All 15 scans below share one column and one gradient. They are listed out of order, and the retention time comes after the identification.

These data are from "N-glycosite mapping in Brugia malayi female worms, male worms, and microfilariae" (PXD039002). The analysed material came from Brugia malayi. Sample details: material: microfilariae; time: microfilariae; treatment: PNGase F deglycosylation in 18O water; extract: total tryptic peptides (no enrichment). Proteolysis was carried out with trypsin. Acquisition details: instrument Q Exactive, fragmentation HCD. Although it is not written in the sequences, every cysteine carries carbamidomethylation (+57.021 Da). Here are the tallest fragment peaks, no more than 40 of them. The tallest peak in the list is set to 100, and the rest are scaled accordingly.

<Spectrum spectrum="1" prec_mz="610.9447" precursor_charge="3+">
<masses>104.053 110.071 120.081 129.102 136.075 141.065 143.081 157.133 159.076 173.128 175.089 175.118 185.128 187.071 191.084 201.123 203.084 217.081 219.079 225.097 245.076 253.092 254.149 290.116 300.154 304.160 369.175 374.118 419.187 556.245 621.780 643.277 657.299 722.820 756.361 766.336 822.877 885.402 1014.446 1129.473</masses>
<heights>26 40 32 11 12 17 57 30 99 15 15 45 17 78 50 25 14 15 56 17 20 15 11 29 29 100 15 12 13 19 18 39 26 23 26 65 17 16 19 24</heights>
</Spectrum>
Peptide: DALSMALDEELSHDER
Conf.: almost certain, 99%
Fragment annotation:
- y1+, 175.118
- y2+, 304.160
- y3+, 419.187
- y4+, 556.245
- y5+, 643.277
- y6+, 756.361
- y7+, 885.402
- y8+, 1014.446
- y9+, 1129.473
- y10++, 621.780
- y11++, 657.299
- y12++, 722.820
- y13++, 766.336
- y14++, 822.877
- b2+, 187.071
- b3+, 300.154
- b4-H2O+, 369.175
- a2+, 159.076
- int. AL-CO, 157.133
- int. LS-CO, 173.128
- int. MA-CO, 175.089
- int. AL, 185.128
- int. SM-CO, 191.084
- int. LS, 201.123
- int. MA, 203.084
- int. DE-CO, 217.081
- int. SM, 219.079
- int. SH, 225.097
- int. DE, 245.076
- int. HD, 253.092
- int. SMA, 290.116
- int. DEE, 374.118
- immonium M, 104.053
- immonium H, 110.071
Recorded at 85.3 min

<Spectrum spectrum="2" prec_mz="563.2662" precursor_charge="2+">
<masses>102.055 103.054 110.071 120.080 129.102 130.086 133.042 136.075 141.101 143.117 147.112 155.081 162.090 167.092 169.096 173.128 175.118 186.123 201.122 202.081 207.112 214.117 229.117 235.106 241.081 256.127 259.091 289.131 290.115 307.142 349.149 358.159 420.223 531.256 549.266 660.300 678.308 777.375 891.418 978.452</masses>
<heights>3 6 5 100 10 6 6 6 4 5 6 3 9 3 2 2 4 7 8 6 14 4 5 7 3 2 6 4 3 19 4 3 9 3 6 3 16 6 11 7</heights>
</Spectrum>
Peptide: FSNVEEICK
Conf.: almost certain, 99%
Fragment annotation:
- y1+, 147.112
- y2+, 307.142
- y3+, 420.223
- y4+, 549.266
- y5+, 678.308
- y6+, 777.375
- y7+, 891.418
- y8+, 978.452
- b2+, 235.106
- b3+, 349.149
- y1-H2O+, 129.102
- y1-NH3+, 130.086
- y2-H2O+, 289.131
- y2-NH3+, 290.115
- y4-H2O+, 531.256
- y5-H2O+, 660.300
- a2+, 207.112
- int. NV-CO, 186.123
- int. VE-CO, 201.122
- int. SN, 202.081
- int. NV, 214.117
- int. VE, 229.117
- int. EE-H2O, 241.081
- int. EE, 259.091
- int. VEE, 358.159
- immonium E, 102.055
- immonium F, 120.080
- immonium C(cam), 133.042
Recorded at 39.9 min

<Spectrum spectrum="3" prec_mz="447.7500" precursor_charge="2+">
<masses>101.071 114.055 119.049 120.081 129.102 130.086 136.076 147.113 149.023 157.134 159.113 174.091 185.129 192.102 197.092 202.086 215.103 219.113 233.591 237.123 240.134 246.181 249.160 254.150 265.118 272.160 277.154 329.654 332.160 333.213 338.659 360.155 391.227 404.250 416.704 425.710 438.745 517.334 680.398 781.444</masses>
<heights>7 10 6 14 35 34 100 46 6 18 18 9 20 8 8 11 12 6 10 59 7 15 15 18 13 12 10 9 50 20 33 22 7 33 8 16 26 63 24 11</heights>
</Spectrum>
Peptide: [Acetyl]-ATYLASVK
Conf.: almost certain, 99%
Fragment annotation:
- y1+, 147.113
- y2+, 246.181
- y3+, 333.213
- y4+, 404.250
- y5+, 517.334
- y6+, 680.398
- y7+, 781.444
- y7++, 391.227
- b1+, 114.055
- b2+, 215.103
- y1-H2O+, 129.102
- y1-NH3+, 130.086
- b2-H2O+, 197.092
- b3-H2O+, 360.155
- precursor-H2O++, 438.745
- int. LA-CO, 157.134
- int. LA, 185.129
- int. TY-CO, 237.123
- int. YL-CO, 249.160
- int. LAS-H2O, 254.150
- int. TY, 265.118
- int. LAS, 272.160
- int. YL, 277.154
- immonium Y, 136.076
Recorded at 68.7 min

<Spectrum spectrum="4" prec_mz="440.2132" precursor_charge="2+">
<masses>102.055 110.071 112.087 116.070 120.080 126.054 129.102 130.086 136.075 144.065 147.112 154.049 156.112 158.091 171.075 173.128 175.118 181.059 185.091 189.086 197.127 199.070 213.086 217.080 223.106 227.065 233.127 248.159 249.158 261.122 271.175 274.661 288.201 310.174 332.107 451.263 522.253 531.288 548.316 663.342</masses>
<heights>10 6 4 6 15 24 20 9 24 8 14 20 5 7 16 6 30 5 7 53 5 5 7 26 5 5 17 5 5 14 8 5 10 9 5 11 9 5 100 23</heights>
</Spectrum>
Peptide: SEDPYLR
Conf.: almost certain, 98%
Fragment annotation:
- y1+, 175.118
- y2+, 288.201
- y3+, 451.263
- y4+, 548.316
- y4++, 274.661
- y5+, 663.342
- b2+, 217.080
- b3+, 332.107
- y1-NH3+, 158.091
- y2-NH3+, 271.175
- y4-NH3+, 531.288
- b2-H2O+, 199.070
- a2+, 189.086
- int. DP-CO, 185.091
- int. DP, 213.086
- int. PY-CO, 233.127
- int. PY, 261.122
- immonium E, 102.055
- immonium R-NH3, 112.087
- immonium Y, 136.075
Recorded at 32.0 min

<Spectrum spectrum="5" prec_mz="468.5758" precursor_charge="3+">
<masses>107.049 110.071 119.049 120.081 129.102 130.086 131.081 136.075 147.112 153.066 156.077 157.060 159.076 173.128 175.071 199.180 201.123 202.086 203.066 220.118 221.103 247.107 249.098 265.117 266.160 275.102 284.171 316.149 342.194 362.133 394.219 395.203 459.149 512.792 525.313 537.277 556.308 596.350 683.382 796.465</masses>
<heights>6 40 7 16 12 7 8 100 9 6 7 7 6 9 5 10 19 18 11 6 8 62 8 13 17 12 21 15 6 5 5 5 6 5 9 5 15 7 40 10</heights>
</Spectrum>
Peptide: EYSDLISALQHK
Conf.: almost certain, 99%
Fragment annotation:
- y1+, 147.112
- y2+, 284.171
- y4+, 525.313
- y5+, 596.350
- y6+, 683.382
- y6++, 342.194
- y7+, 796.465
- y9++, 512.792
- y10++, 556.308
- y1-H2O+, 129.102
- y1-NH3+, 130.086
- y2-H2O+, 266.160
- y3-H2O+, 394.219
- y3-NH3+, 395.203
- b2-H2O+, 275.102
- b3-H2O+, 362.133
- a2+, 265.117
- int. SA-CO, 131.081
- int. SA, 159.076
- int. IS-CO, 173.128
- int. SD-CO, 175.071
- int. IS, 201.123
- int. SD, 203.066
- int. SDL, 316.149
- immonium H, 110.071
- immonium Y, 136.075
Recorded at 69.6 min

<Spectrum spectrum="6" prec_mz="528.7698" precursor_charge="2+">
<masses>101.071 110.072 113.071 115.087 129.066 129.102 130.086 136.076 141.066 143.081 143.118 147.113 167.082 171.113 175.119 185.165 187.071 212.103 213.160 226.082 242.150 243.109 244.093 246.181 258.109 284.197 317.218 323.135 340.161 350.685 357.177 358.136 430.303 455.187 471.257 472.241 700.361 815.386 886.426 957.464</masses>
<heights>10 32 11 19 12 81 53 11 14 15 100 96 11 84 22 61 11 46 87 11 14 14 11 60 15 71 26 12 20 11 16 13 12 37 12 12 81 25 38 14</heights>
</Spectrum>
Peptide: VAADPNQDVK
Conf.: almost certain, 99%
Fragment annotation:
- y1+, 147.113
- y2+, 246.181
- y6+, 700.361
- y6++, 350.685
- y7+, 815.386
- y8+, 886.426
- y9+, 957.464
- b2+, 171.113
- b3+, 242.150
- b4+, 357.177
- y1-H2O+, 129.102
- y1-NH3+, 130.086
- y4-H2O+, 471.257
- y4-NH3+, 472.241
- a2+, 143.118
- int. AA-CO, 115.087
- int. AA, 143.081
- int. AD, 187.071
- int. PN, 212.103
- int. NQ, 243.109
- int. QD, 244.093
- int. AAD, 258.109
- int. PNQ, 340.161
- int. NQD, 358.136
- int. DPNQ, 455.187
- immonium Q, 101.071
Recorded at 22.1 min

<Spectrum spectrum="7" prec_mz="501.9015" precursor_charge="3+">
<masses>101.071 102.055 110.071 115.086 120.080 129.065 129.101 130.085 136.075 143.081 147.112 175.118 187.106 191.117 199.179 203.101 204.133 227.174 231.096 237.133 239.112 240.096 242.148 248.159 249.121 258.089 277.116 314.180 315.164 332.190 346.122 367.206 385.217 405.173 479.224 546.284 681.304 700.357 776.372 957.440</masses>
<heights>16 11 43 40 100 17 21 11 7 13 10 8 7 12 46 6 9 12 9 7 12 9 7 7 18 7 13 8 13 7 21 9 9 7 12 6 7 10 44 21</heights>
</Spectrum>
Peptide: AAFEQPCSEVHTK
Conf.: almost certain, 99%
Fragment annotation:
- y1+, 147.112
- y2+, 248.159
- y3+, 385.217
- y6+, 700.357
- y8+, 957.440
- y8++, 479.224
- y11++, 681.304
- b2+, 143.081
- y1-H2O+, 129.101
- y1-NH3+, 130.085
- y3-H2O+, 367.206
- a2+, 115.086
- int. VH, 237.133
- int. HT, 239.112
- int. FE-CO, 249.121
- int. PC, 258.089
- int. FE, 277.116
- int. FEQ, 405.173
- immonium Q, 101.071
- immonium E, 102.055
- immonium H, 110.071
- immonium F, 120.080
Recorded at 33.5 min

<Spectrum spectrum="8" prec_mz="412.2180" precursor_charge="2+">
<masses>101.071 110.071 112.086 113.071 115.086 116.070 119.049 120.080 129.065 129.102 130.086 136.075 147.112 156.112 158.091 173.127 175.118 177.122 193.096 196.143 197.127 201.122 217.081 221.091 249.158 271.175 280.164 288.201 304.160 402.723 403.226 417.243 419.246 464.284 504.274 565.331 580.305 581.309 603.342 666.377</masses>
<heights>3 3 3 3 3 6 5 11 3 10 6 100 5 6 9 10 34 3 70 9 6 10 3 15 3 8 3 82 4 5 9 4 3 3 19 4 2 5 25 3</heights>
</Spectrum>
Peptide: GYVTDIR
Conf.: almost certain, 99%
Fragment annotation:
- y1+, 175.118
- y2+, 288.201
- y3+, 403.226
- y4+, 504.274
- y5+, 603.342
- b2+, 221.091
- y1-NH3+, 158.091
- y2-NH3+, 271.175
- a2+, 193.096
- int. VT-CO, 173.127
- int. VT, 201.122
- int. TD, 217.081
- immonium R-NH3, 112.086
- immonium Y, 136.075
Recorded at 36.3 min

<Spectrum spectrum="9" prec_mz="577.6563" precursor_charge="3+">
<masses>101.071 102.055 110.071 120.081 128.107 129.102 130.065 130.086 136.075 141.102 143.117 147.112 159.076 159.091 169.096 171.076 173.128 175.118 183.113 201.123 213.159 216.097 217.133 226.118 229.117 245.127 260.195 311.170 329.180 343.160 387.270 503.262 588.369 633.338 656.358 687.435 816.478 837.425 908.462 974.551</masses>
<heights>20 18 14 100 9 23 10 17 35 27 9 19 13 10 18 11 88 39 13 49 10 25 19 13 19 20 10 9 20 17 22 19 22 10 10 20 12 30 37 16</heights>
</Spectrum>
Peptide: TVVENLTSAEVSQLIK
Conf.: almost certain, 99%
Fragment annotation:
- y1+, 147.112
- y2+, 260.195
- y5+, 588.369
- y6+, 687.435
- y7+, 816.478
- y9+, 974.551
- b2+, 201.123
- b6+, 656.358
- y1-H2O+, 129.102
- y1-NH3+, 130.086
- b2-H2O+, 183.113
- a2+, 173.128
- int. NLT-H2O, 311.170
- int. NLT, 329.180
- int. VEN, 343.160
- immonium Q, 101.071
- immonium E, 102.055
Looks chimeric with: FPAGFMDVIR (2+, m/z 576.80): y1+ 175.118, b2+ 245.127, y3+ 387.270, y5+ 633.338, y7+ 837.425, y8+ 908.462
Recorded at 105.3 min

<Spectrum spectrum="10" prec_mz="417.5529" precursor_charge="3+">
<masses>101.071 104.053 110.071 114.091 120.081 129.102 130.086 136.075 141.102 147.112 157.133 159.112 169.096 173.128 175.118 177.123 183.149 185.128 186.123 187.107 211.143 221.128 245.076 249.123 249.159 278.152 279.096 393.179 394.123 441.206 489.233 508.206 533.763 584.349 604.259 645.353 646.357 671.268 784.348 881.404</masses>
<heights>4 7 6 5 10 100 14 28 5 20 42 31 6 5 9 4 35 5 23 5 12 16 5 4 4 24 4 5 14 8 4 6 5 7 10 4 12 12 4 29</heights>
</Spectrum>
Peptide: ALGKPIYDDMK
Conf.: almost certain, 99%
Fragment annotation:
- y1+, 147.112
- y2+, 278.152
- y3+, 393.179
- y4+, 508.206
- y5+, 671.268
- y6+, 784.348
- y7+, 881.404
- y7++, 441.206
- y9++, 533.763
- b2+, 185.128
- y1-H2O+, 129.102
- y1-NH3+, 130.086
- a2+, 157.133
- int. YDD, 394.123
- int. PIYD, 489.233
- int. PIYDD, 604.259
- immonium M, 104.053
- immonium Y, 136.075
Recorded at 42.3 min

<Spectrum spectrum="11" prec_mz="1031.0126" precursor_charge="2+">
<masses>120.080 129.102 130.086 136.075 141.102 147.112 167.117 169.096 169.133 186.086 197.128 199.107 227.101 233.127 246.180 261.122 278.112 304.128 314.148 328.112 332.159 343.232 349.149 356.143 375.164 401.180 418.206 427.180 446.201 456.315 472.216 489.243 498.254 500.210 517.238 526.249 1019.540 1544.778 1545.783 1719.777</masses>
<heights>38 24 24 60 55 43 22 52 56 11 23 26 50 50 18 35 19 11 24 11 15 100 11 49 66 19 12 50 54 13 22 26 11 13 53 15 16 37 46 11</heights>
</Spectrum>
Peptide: APYNAPEEAVFADTEIPVK
Conf.: almost certain, 99%
Fragment annotation:
- y1+, 147.112
- y2+, 246.180
- y3+, 343.232
- y4+, 456.315
- y9+, 1019.540
- y14+, 1544.778
- b2+, 169.096
- b3+, 332.159
- b4+, 446.201
- b5+, 517.238
- y1-H2O+, 129.102
- y1-NH3+, 130.086
- b3-H2O+, 314.148
- b5-NH3+, 500.210
- a2+, 141.102
- a4+, 418.206
- a5+, 489.243
- int. PV-CO, 169.133
- int. NA, 186.086
- int. PV, 197.128
- int. PE-CO, 199.107
- int. PE, 227.101
- int. PY-CO, 233.127
- int. PY, 261.122
- int. YN, 278.112
- int. YNA, 349.149
- int. PEE, 356.143
- int. PYN, 375.164
- int. APEE, 427.180
- int. PEEAV, 526.249
- immonium F, 120.080
- immonium Y, 136.075
- y14+ iso1, 1545.783
Recorded at 91.9 min

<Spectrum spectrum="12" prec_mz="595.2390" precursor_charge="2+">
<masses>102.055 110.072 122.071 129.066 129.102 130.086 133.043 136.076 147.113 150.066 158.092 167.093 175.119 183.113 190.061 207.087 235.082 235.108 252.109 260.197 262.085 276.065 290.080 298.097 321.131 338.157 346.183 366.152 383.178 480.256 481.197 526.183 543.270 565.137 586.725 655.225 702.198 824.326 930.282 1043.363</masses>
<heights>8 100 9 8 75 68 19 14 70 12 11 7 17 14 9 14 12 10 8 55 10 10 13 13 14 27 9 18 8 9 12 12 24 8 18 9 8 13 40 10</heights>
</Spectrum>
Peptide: GGNHCECDLK
Conf.: almost certain, 99%
Fragment annotation:
- y1+, 147.113
- y2+, 260.197
- y6+, 824.326
- y7++, 481.197
- b4+, 366.152
- b5+, 526.183
- b6+, 655.225
- b8+, 930.282
- b9+, 1043.363
- y1-H2O+, 129.102
- y1-NH3+, 130.086
- a4+, 338.157
- precursor-NH3++, 586.725
- int. NH, 252.109
- int. CE-CO, 262.085
- int. CD, 276.065
- int. CE, 290.080
- int. HC, 298.097
- int. CECD, 565.137
- immonium E, 102.055
- immonium H, 110.072
- immonium C(cam), 133.043
Recorded at 17.0 min

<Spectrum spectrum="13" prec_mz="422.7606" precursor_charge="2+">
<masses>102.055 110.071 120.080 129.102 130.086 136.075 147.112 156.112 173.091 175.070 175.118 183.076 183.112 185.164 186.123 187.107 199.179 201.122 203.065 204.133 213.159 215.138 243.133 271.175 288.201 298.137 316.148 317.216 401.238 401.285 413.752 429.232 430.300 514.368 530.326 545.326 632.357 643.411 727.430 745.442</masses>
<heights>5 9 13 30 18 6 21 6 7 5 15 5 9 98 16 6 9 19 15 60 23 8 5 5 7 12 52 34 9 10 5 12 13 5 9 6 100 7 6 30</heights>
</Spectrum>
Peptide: VLSDIIGK
Conf.: almost certain, 99%
Fragment annotation:
- y1+, 147.112
- y2+, 204.133
- y3+, 317.216
- y4+, 430.300
- y5+, 545.326
- y6+, 632.357
- y7+, 745.442
- b2+, 213.159
- y1-H2O+, 129.102
- y1-NH3+, 130.086
- y2-H2O+, 186.123
- y2-NH3+, 187.107
- y7-H2O+, 727.430
- a2+, 185.164
- precursor-H2O++, 413.752
- int. SD-CO, 175.070
- int. LS-H2O, 183.112
- int. LS, 201.122
- int. SD, 203.065
- int. LSD-H2O, 298.137
- int. LSD, 316.148
- int. LSDI, 429.232
Recorded at 49.9 min

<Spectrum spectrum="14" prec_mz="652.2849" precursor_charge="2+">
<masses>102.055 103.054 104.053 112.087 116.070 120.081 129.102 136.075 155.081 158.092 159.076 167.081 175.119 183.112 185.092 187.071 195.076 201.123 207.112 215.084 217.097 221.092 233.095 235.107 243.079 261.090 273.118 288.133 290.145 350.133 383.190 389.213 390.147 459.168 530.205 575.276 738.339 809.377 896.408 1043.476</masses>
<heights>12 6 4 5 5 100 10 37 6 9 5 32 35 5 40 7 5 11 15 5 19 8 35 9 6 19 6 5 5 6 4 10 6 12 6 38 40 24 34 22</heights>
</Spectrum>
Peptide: EMFSAYGEVDR
Conf.: almost certain, 99%
Fragment annotation:
- y1+, 175.119
- y2+, 290.145
- y3+, 389.213
- y5+, 575.276
- y6+, 738.339
- y7+, 809.377
- y8+, 896.408
- y9+, 1043.476
- b2+, 261.090
- y1-NH3+, 158.092
- y2-NH3+, 273.118
- b2-H2O+, 243.079
- b3-H2O+, 390.147
- a1+, 102.055
- a2+, 233.095
- int. SA, 159.076
- int. GE, 187.071
- int. FS-CO, 207.112
- int. FS-H2O, 217.097
- int. YG, 221.092
- int. FS, 235.107
- int. YGE, 350.133
- immonium M, 104.053
- immonium R-NH3, 112.087
- immonium F, 120.081
- immonium Y, 136.075
Recorded at 58.8 min

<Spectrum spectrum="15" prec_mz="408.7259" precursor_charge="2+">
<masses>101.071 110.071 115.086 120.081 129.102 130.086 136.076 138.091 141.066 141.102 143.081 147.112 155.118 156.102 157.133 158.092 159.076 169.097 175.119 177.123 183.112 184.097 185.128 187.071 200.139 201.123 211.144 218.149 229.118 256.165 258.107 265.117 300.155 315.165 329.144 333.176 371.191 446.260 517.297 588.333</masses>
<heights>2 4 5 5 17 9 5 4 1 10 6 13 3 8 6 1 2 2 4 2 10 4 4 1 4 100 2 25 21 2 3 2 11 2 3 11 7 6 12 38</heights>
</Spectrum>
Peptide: DLAALDAK
Conf.: almost certain, 99%
Fragment annotation:
- y1+, 147.112
- y2+, 218.149
- y3+, 333.176
- y4+, 446.260
- y5+, 517.297
- y6+, 588.333
- b2+, 229.118
- b3+, 300.155
- b4+, 371.191
- y1-H2O+, 129.102
- y1-NH3+, 130.086
- y2-H2O+, 200.139
- y3-H2O+, 315.165
- a2+, 201.123
- int. AA-CO, 115.086
- int. AA, 143.081
- int. LA-CO, 157.133
- int. DA-CO, 159.076
- int. LA, 185.128
- int. DA, 187.071
- int. LAA, 256.165
Recorded at 40.4 min